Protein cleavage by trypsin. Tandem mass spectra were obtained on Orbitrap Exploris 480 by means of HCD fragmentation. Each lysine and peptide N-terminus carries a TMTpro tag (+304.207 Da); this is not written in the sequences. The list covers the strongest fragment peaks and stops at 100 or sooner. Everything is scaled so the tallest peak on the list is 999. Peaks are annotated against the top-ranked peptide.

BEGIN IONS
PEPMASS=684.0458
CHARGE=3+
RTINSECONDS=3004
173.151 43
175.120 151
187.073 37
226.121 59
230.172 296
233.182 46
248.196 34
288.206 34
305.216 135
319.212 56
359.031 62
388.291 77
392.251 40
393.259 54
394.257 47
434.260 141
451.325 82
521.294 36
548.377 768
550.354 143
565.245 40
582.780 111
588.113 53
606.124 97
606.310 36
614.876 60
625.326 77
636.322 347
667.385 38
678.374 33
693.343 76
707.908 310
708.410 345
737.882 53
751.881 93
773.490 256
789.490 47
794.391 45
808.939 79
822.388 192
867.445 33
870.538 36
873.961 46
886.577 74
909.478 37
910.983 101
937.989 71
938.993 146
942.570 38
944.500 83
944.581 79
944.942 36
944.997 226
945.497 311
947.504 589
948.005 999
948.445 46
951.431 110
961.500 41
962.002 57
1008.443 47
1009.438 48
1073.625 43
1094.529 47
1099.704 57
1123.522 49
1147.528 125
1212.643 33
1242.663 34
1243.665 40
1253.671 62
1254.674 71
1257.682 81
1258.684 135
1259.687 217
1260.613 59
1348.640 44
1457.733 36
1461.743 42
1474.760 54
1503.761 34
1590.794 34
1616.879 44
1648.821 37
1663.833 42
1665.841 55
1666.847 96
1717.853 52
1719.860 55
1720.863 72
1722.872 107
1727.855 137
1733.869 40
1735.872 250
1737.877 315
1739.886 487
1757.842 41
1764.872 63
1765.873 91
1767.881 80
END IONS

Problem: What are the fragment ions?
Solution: 451.325 y1 +K, 548.377 y2 +P, 773.490 y4 +PQ, 886.577 y5 +L, 1099.704 y7 +GR, 550.354 y7²⁺, 614.876 y8²⁺ +E, 707.908 y10²⁺ +GE, 1616.879 y12 +SD, 808.939 y12²⁺, 434.260 b1 +E, 521.294 b2 +S, 636.322 b3 +D, 693.343 b4 +G, 822.388 b5 +E, 951.431 b6 +E, 1008.443 b7 +G, 582.780 b8²⁺ +R, 751.881 b11²⁺ +LPQ, 1147.528 b8-NH3, 1260.613 b9-NH3, 794.391 a5, 678.374 p-NH3³⁺, 305.216 cleaved tag, 708.410 y10²⁺ isotope, 1009.438 b7 isotope

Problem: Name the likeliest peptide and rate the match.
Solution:
- ESDGEEGRLPQPK 99%

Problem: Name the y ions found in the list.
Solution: y1, y2, y4, y5, y7, y8, y10 and y12.